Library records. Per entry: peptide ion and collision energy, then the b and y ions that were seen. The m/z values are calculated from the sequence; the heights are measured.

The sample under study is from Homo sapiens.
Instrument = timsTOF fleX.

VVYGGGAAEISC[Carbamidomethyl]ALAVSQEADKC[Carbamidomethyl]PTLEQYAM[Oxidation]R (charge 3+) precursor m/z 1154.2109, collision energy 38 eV
604.309, Intensität 31 <b7>
675.346, Intensität 40 <b8>
684.313, Intensität 17 <y5>
706.837, Intensität 67 <y11++>
804.389, Intensität 29 <b9>
917.473, Intensität 14 <b10>
971.935, Intensität 31 <y16++>
1004.505, Intensität 62 <b11>
1113.530, Intensität 100 <y19++>
1124.541, Intensität 71 <y9>
1272.580, Intensität 74 <y22++>

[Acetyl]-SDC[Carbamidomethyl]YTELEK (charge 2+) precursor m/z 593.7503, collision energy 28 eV
389.239, Intensität 53 <y3>
405.107, Intensität 57 <b3>
518.282, Intensität 43 <y4>
568.171, Intensität 58 <b4>
619.330, Intensität 92 <y5>
669.218, Intensität 65 <b5>
782.393, Intensität 100 <y6>
798.261, Intensität 53 <b6>
911.345, Intensität 60 <b7>
942.424, Intensität 90 <y7>
1057.451, Intensität 56 <y8>

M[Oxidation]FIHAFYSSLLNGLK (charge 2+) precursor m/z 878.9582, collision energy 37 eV
545.254, Intensität 35 <b4>
616.291, Intensität 88 <b5>
1141.625, Intensität 30 <y10>
1212.662, Intensität 100 <y11>
1213.571, Intensität 51 <b10>

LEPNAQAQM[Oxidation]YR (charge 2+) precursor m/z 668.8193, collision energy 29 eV
525.267, Intensität 75 <b5>
613.276, Intensität 35 <y4>
653.325, Intensität 47 <b6>
684.313, Intensität 98 <y5>
812.372, Intensität 36 <y6>
883.409, Intensität 22 <y7>
997.452, Intensität 100 <y8>
1094.505, Intensität 58 <y9>

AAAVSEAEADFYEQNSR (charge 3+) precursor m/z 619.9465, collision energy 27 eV
214.119, Intensität 76 <b3>
376.194, Intensität 81 <y3>
504.252, Intensität 81 <y4>
529.731, Intensität 92 <y8++>
633.295, Intensität 81 <y5>
729.341, Intensität 38 <b8>
773.326, Intensität 41 <y13++>
796.358, Intensität 24 <y6>
858.379, Intensität 100 <y15++>
915.405, Intensität 27 <b10>
943.427, Intensität 38 <y7>
1058.454, Intensität 49 <y8>
1129.491, Intensität 21 <y9>
1258.533, Intensität 47 <y10>

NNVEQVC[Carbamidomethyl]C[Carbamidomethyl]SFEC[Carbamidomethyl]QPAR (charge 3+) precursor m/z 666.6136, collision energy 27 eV
328.162, Intensität 31 <b3>
343.209, Intensität 53 <y3>
454.208, Intensität 71 <y7++>
457.204, Intensität 24 <b4>
471.267, Intensität 33 <y4>
497.724, Intensität 52 <y8++>
577.740, Intensität 49 <y9++>
585.263, Intensität 33 <b5>
631.298, Intensität 36 <y5>
657.755, Intensität 27 <y10++>
684.331, Intensität 100 <b6>
707.289, Intensität 55 <y11++>
760.341, Intensität 84 <y6>
771.318, Intensität 48 <y12++>
835.840, Intensität 56 <y13++>
844.362, Intensität 58 <b7>
885.374, Intensität 48 <y14++>
907.409, Intensität 82 <y7>
994.441, Intensität 25 <y8>
1004.392, Intensität 18 <b8>
1091.424, Intensität 18 <b9>
1154.472, Intensität 26 <y9>
1238.493, Intensität 27 <b10>
1367.536, Intensität 23 <b11>